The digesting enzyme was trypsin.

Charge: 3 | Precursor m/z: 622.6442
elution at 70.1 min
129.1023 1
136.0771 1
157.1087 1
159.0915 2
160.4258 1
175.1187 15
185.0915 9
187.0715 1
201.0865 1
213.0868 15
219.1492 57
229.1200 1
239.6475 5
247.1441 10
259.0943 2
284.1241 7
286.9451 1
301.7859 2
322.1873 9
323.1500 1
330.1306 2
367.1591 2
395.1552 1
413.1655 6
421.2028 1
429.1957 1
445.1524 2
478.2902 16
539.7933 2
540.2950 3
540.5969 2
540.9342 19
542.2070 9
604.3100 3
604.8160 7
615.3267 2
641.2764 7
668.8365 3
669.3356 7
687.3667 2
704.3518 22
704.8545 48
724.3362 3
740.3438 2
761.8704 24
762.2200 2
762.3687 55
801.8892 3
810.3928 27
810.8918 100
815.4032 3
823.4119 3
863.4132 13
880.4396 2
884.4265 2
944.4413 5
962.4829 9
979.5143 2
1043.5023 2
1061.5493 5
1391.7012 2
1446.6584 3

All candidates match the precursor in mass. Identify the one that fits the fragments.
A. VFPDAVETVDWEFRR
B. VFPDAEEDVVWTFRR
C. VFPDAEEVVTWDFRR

Pick C, VFPDAEEVVTWDFRR. Matched b and y ions: 8 for A, 10 for B and 12 for C.

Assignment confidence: 0.99
Assigned peaks:
157.1087 → y1-H2O
159.0915 → Imm-W
175.1187 → y1
185.0915 → int(PD-CO)
187.0715 → int(DA)
201.0865 → int(AE)
213.0868 → int(PD)
219.1492 → a2
229.1200 → int(EV)
239.6475 → y3++
247.1441 → b2
259.0943 → int(EE)
284.1241 → int(PDA)
330.1306 → int(AEE)
413.1655 → int(PDAE)
429.1957 → int(AEEV)
478.2902 → y3
539.7933 → y8++
540.5969 → y13+++
542.2070 → int(PDAEE)
604.3100 → y9++
641.2764 → int(PDAEEV)
668.8365 → y10++
704.3518 → y11++
761.8704 → y12++
762.3687 → y5-NH3
801.8892 → y13-NH3++
810.3928 → y13++
863.4132 → y6-NH3
880.4396 → y6
962.4829 → y7-NH3
979.5143 → y7
1061.5493 → y8-NH3